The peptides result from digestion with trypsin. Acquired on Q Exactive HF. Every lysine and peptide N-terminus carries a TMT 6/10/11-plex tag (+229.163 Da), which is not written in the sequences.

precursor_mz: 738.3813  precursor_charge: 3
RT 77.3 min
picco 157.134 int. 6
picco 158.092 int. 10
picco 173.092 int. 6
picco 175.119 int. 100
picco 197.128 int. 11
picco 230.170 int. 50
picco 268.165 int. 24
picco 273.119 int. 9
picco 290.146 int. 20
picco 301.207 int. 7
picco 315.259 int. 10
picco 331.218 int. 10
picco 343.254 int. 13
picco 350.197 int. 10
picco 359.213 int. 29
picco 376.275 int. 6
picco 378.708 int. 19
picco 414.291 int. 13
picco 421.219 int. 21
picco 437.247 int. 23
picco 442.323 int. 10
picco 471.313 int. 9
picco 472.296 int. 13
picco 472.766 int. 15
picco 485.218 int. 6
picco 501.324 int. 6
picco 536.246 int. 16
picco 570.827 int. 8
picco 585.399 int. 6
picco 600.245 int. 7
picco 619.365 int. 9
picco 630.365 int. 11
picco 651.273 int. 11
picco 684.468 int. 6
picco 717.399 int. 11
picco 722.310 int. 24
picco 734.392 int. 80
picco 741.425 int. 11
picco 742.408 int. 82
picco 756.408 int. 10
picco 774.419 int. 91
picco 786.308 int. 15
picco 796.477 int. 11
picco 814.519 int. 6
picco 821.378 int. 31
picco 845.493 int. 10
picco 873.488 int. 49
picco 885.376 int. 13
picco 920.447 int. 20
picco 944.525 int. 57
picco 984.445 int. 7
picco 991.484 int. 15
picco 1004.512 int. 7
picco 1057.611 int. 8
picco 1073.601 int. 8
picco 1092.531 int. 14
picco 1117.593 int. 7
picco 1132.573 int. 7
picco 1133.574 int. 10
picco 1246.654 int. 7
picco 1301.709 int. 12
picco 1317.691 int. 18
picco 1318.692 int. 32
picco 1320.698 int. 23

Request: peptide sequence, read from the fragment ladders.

The precursor, m/z 738.3813 with charge state 3+, has neutral mass 2212.122 Da.

Take water plus a proton (19.018) as the start and read the y series from the C-terminus:
y1 175.119: +156.101 = R
y3 485.218: +310.099 = a gap that may be M(+15.99) + Y (this step gives no order)
y4 600.245: +115.027 = D
y 786.308: +186.063 = a gap that may be W, or A + D, or E + G (this step gives no order)
y 885.376: +99.068 = V
y 984.445: +99.069 = V
End of the y ladder to MH+: 1228.68 = an unassigned stretch

b-ion ladder, read starting at the N-terminus, from a single proton (1.007):
b1 301.207: +300.200 = A with the terminal +229.16
b2 414.291: +113.084 = L/I
b3 501.324: +87.033 = S
b4 630.365: +129.041 = E
b5 717.399: +87.034 = S
b6 774.419: +57.020 = G
b7 873.488: +99.069 = V
b8 944.525: +71.037 = A
b9 1057.611: +113.086 = L/I

The complement of y 984.445 lies 172.08 from b 1057.611: a gap that may be A + T (this step gives no order)

These steps get as far as ALSESGVAL[172.08 Da]VV[186.063 Da]D[310.099 Da]R, leaving the gaps open. Leu and Ile weigh the same, so both are written L.

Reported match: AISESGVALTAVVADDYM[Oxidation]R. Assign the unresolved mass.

172.08: TA, 172.085 by calculation
186.063: AD, 186.064 by calculation
310.099: YM[Oxidation], 310.099 by calculation
Its calculated mass is 2212.125 Da, and the precursor gives 2212.122.

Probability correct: 0.99
Fragment matches: 175.119 -> y1, 774.419 -> b6, 944.525 -> b8, 230.170 -> intact tag, 873.488 -> b7, 821.378 -> y7-CH4SO, 722.310 -> y6-CH4SO, 421.219 -> y3-CH4SO, 920.447 -> y8-CH4SO, 536.246 -> y4-CH4SO, 991.484 -> y9-CH4SO, 786.308 -> y6, 1092.531 -> y10-CH4SO, 885.376 -> y7, 414.291 -> b2, 651.273 -> y5-CH4SO, 717.399 -> b5, 630.365 -> b4, 756.408 -> b6-H2O, 845.493 -> a7, 158.092 -> y1-NH3, 1057.611 -> b9, 301.207 -> b1, 600.245 -> y4, 984.445 -> y8, 485.218 -> y3, 501.324 -> b3